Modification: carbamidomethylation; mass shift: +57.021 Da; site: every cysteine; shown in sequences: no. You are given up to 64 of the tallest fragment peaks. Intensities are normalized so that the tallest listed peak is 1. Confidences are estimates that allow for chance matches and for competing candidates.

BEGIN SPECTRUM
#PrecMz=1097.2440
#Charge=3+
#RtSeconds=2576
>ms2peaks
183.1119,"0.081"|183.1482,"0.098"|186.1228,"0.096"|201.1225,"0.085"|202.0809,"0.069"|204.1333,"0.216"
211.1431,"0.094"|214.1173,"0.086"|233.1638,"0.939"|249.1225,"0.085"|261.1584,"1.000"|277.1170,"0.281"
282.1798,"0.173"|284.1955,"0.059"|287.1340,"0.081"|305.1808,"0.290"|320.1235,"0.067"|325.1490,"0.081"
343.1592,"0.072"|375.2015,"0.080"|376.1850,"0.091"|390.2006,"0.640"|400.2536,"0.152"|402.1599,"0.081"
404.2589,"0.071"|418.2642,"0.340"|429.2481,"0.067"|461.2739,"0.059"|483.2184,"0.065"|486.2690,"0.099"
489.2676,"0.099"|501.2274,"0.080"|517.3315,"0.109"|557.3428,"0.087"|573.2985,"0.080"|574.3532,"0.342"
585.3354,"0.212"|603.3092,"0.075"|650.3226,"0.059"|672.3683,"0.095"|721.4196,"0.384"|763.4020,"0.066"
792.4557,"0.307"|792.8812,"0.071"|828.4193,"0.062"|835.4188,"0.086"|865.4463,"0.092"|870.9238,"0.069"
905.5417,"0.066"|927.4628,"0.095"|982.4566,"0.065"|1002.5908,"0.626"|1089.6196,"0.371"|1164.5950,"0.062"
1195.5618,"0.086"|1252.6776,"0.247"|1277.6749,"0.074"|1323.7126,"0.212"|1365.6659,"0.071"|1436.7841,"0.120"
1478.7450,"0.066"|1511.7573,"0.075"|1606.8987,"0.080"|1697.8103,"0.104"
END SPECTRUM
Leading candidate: LFEVNSAEVSKHENVGLLAYSPLAFGVLTGK
Certainty: confident
Other candidates: none close
Chemical formula: C151H237N37O45
Monoisotopic mass: 3288.7394 Da
Mass error: -8.9 ppm
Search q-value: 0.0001
Protein match: Protein tas (Fjoh_0830, A5FLP8)
Protein positions: 213-243
Neutral mass: 3288.710 Da
Residues whose order the peaks leave open: L1-F2, S6-N14, G30-K31
Peak identities:
- 183.1482: internal PL-28
- 186.1228: y2-18
- 201.1225: y4-17^2
- 202.0809: internal NS
- 204.1333: y2
- 211.1431: internal PL
- 214.1173: internal VN
- 233.1638: a2
- 249.1225: internal FE-28
- 261.1584: b2
- 277.1170: internal FE
- 282.1798: internal PLA
- 284.1955: internal GLL
- 305.1808: y3
- 325.1490: internal EVN-18
- 343.1592: internal EVN
- 375.2015: internal AFGV
- 376.1850: internal FEV
- 390.2006: b3
- 400.2536: y4-18
- 402.1599: internal NSAE
- 418.2642: y4
- 429.2481: internal PLAF
- 461.2739: a4
- 486.2690: internal PLAFG
- 489.2676: b4
- 517.3315: y5
- 574.3532: y6
- 585.3354: internal PLAFGV
- 603.3092: b5
- 721.4196: y7
- 792.4557: y8
- 792.8812: b14^2
- 870.9238: b16^2
- 905.5417: y9
- 927.4628: b17^2
- 1002.5908: y10
- 1089.6196: y11
- 1252.6776: y12
- 1323.7126: y13
- 1606.8987: y16

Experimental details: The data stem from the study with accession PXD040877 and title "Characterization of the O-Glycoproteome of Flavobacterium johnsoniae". The sample under study is from Flavobacterium johnsoniae UW101. The protease used was trypsin. Instrument: Orbitrap Fusion Lumos.